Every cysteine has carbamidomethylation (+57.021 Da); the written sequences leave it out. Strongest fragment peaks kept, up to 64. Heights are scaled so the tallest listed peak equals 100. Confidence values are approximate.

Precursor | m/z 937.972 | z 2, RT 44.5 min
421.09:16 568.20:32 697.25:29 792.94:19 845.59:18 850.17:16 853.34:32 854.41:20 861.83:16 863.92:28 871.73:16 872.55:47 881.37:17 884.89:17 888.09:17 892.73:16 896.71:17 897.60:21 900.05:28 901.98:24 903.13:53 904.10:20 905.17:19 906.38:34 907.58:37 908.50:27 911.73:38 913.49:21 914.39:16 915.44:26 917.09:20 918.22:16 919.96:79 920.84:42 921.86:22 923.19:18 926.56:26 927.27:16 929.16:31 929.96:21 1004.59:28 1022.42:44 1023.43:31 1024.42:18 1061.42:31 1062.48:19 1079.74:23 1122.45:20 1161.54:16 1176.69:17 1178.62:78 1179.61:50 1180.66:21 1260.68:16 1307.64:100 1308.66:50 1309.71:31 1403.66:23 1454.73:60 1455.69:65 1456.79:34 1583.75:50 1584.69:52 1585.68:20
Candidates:
* TSVQTVVVGHAVEFECL	99%
Modifications: only the fixed ones; Monoisotopic mass: 1873.9244 Da; Intensity explained: 37%; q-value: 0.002; Protein: Basement membrane-specific heparan sulfate proteoglycan core protein (HSPG2, P98160); Organism: Homo sapiens; Observed mass: 1873.929 Da; Cleavage: one end was not made by the enzyme; Residues the ladder does not order: T1-V8, G9-V12
Explained peaks:
- y3, 421.09
- y4, 568.20
- y5, 697.25
- b16++, 872.55
- precursor-H2O++, 929.16
- y9, 1061.42
- b12-NH3, 1161.54
- b12, 1178.62
- b12 isotope, 1179.61
- b13, 1307.64
- b13 isotope, 1308.66
- b14, 1454.73
- b14 isotope, 1455.69
- b15, 1583.75
- b15 isotope, 1584.69

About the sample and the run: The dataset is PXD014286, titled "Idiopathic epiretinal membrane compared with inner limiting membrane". Sample source (organism): Homo sapiens. Sample conditions: material: epiretinal membrane; clinical group: idiopathic epiretinal membrane. Enzymatic digestion was performed using trypsin. Data were collected with CID fragmentation on Orbitrap Fusion. Low-resolution MS/MS; allow 0.5 m/z on fragment masses.